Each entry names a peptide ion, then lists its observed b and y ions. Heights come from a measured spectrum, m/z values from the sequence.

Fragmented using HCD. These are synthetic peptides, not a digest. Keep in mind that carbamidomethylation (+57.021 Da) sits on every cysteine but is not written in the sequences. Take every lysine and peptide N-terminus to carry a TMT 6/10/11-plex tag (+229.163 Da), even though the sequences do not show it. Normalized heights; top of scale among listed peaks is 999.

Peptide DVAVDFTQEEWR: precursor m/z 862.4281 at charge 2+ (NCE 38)
  175.119: 440 [y1+]
  345.197: 999 [b1+]
  361.198: 729 [y2+]
  444.266: 430 [b2+]
  490.241: 170 [y3+]
  515.303: 559 [b3+]
  614.371: 260 [b4+]
  619.283: 60 [y4+]
  729.398: 709 [b5+]
  747.342: 40 [y5+]
  848.390: 60 [y6+]
  876.466: 170 [b6+]
  977.514: 100 [b7+]
  995.458: 450 [y7+]
  1105.573: 40 [b8+]
  1110.485: 110 [y8+]
  1209.553: 90 [y9+]
  1234.615: 50 [b9+]
  1280.591: 120 [y10+]
  1363.658: 50 [b10+]
  1379.659: 130 [y11+]
  1549.737: 20 [b11+]

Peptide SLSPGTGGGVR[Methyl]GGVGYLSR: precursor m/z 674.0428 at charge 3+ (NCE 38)
  175.119: 999 [y1+]
  262.151: 130 [y2+]
  317.202: 999 [b1+]
  375.235: 70 [y3+]
  430.286: 470 [b2+]
  489.778: 60 [y9++]
  517.318: 959 [b3+]
  539.312: 80 [y10++]
  595.320: 240 [y5+]
  596.333: 150 [y12++]
  606.849: 70 [b11++]
  624.844: 110 [y13++]
  635.359: 50 [b12++]
  671.393: 410 [b5+]
  675.368: 80 [y14++]
  694.388: 70 [y6+]
  713.404: 140 [b14++]
  741.915: 609 [b15++]
  751.410: 190 [y7+]
  752.405: 969 [y16++]
  772.440: 190 [b6+]
  795.921: 669 [y17++]
  808.431: 899 [y8+]
  823.447: 909 [b16++]
  829.462: 80 [b7+]
  852.463: 390 [y18++]
  879.989: 420 [b17++]
  886.483: 100 [b8+]
  923.505: 629 [b18++]
  943.505: 360 [b9+]
  1042.573: 180 [b10+]
  1077.616: 80 [y10+]

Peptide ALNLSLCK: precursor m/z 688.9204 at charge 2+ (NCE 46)
  301.207: 999 [b1+]
  376.276: 280 [y1+]
  414.291: 470 [b2+]
  528.334: 819 [b3+]
  536.306: 310 [y2+]
  641.418: 220 [b4+]
  649.390: 130 [y3+]
  728.450: 210 [b5+]
  736.422: 160 [y4+]
  841.534: 30 [b6+]
  849.507: 60 [y5+]
  963.549: 30 [y6+]
  1076.634: 20 [y7+]

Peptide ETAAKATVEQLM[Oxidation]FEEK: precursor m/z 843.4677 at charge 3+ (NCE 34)
  359.213: 235 [b1+]
  376.276: 470 [y1+]
  460.260: 118 [b2+]
  480.300: 176 [b5++]
  505.318: 353 [y2+]
  515.818: 235 [b6++]
  531.298: 59 [b3+]
  566.342: 411 [b7++]
  615.877: 411 [b8++]
  634.361: 235 [y3+]
  680.398: 705 [b9++]
  744.427: 999 [b10++]
  781.429: 470 [y4+]
  800.969: 529 [b11++]
  874.487: 118 [b12++]
  928.465: 118 [y5+]
  959.593: 59 [b5+]

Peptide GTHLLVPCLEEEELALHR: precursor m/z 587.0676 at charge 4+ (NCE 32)
  156.593: 20 [y2++]
  175.119: 150 [y1+]
  213.135: 20 [y3++]
  248.653: 50 [y4++]
  263.153: 350 [b3++]
  305.195: 60 [y5++]
  312.178: 200 [y2+]
  319.695: 999 [b4++]
  369.716: 20 [y6++]
  376.237: 839 [b5++]
  388.239: 40 [b2+]
  425.262: 280 [y3+]
  425.771: 490 [b6++]
  434.238: 20 [y7++]
  474.297: 50 [b7++]
  496.299: 470 [y4+]
  498.759: 30 [y8++]
  499.245: 170 [y12+++]
  525.298: 529 [b3+]
  532.268: 20 [y13+++]
  554.313: 290 [b8++]
  563.280: 20 [y9++]
  609.383: 300 [y5+]
  610.855: 100 [b9++]
  619.822: 30 [y10++]
  638.382: 160 [b4+]
  675.376: 140 [b10++]
  699.838: 90 [y11++]
  738.426: 210 [y6+]
  739.897: 140 [b11++]
  748.364: 699 [y12++]
  751.466: 210 [b5+]
  797.898: 90 [y13++]
  804.419: 80 [b12++]
  850.535: 500 [b6+]
  867.468: 170 [y7+]
  868.940: 60 [b13++]
  979.512: 20 [y16++]
  996.511: 140 [y8+]
  1125.553: 80 [y9+]
  1238.638: 60 [y10+]
  1398.668: 10 [y11+]

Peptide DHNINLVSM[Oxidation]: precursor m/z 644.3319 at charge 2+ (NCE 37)
  166.053: 200 [y1+]
  253.085: 340 [y2+]
  345.197: 80 [b1+]
  352.154: 20 [y3+]
  355.195: 340 [b4++]
  412.217: 999 [b5++]
  468.759: 210 [b6++]
  482.256: 220 [b2+]
  596.299: 380 [b3+]
  709.383: 150 [b4+]
  806.408: 30 [y7+]
  823.426: 390 [b5+]
  936.510: 140 [b6+]
  1035.578: 30 [b7+]

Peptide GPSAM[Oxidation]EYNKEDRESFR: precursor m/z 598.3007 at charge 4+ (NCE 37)
  175.119: 400 [y1+]
  287.192: 200 [b1+]
  347.685: 899 [y5++]
  405.199: 999 [y6++]
  409.219: 200 [y3+]
  471.276: 300 [b3+]
  524.937: 599 [y10+++]
  538.262: 200 [y4+]
  542.314: 699 [b4+]
  567.951: 100 [y11+++]
  739.361: 100 [b15+++]
  786.902: 100 [y10++]
  791.403: 200 [b10++]
  818.392: 100 [b6+]
  848.916: 100 [b11++]

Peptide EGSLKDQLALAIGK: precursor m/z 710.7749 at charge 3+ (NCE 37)
  359.213: 120 [b1+]
  376.276: 120 [y1+]
  416.234: 40 [b2+]
  433.297: 549 [y2+]
  487.308: 60 [b5++]
  503.266: 50 [b3+]
  544.821: 999 [b6++]
  546.381: 390 [y3+]
  608.851: 509 [b7++]
  616.350: 30 [b4+]
  617.418: 509 [y4+]
  665.393: 609 [b8++]
  700.911: 849 [b9++]
  730.502: 340 [y5+]
  757.453: 559 [b10++]
  792.972: 549 [b11++]
  801.540: 290 [y6+]
  814.529: 20 [y11++]
  849.514: 150 [b12++]
  858.045: 20 [y12++]
  878.024: 40 [b13++]
  886.556: 150 [y13++]
  914.624: 80 [y7+]
  973.608: 20 [b5+]
  1042.682: 180 [y8+]
  1088.635: 60 [b6+]
  1157.709: 40 [y9+]
  1216.694: 30 [b7+]
  1329.778: 30 [b8+]
  1400.815: 40 [b9+]
  1513.899: 30 [b10+]
  1584.936: 30 [b11+]
  1698.020: 10 [b12+]

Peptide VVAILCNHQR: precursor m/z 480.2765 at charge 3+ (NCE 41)
  175.119: 320 [y1+]
  220.622: 40 [y3++]
  303.178: 110 [y2+]
  329.239: 310 [b1+]
  357.659: 10 [y5++]
  428.307: 549 [b2+]
  440.236: 110 [y3+]
  499.344: 999 [b3+]
  554.279: 120 [y4+]
  612.428: 300 [b4+]
  714.310: 240 [y5+]
  725.512: 40 [b5+]
  827.394: 120 [y6+]
  940.478: 20 [y7+]
  1011.515: 10 [y8+]

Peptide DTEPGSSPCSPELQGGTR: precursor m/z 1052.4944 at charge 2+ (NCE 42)
  175.119: 250 [y1+]
  276.167: 40 [y2+]
  333.188: 70 [y3+]
  345.197: 999 [b1+]
  390.210: 190 [y4+]
  446.245: 579 [b2+]
  518.268: 120 [y5+]
  575.287: 879 [b3+]
  631.352: 320 [y6+]
  672.340: 60 [b4+]
  729.362: 110 [b5+]
  760.395: 30 [y7+]
  816.394: 140 [b6+]
  857.448: 230 [y8+]
  903.426: 130 [b7+]
  944.480: 100 [y9+]
  1104.510: 40 [y10+]
  1160.509: 30 [b9+]
  1201.563: 210 [y11+]
  1247.541: 20 [b10+]
  1288.595: 50 [y12+]
  1375.627: 30 [y13+]
  1432.649: 40 [y14+]
  1529.701: 190 [y15+]
  1759.792: 20 [y17+]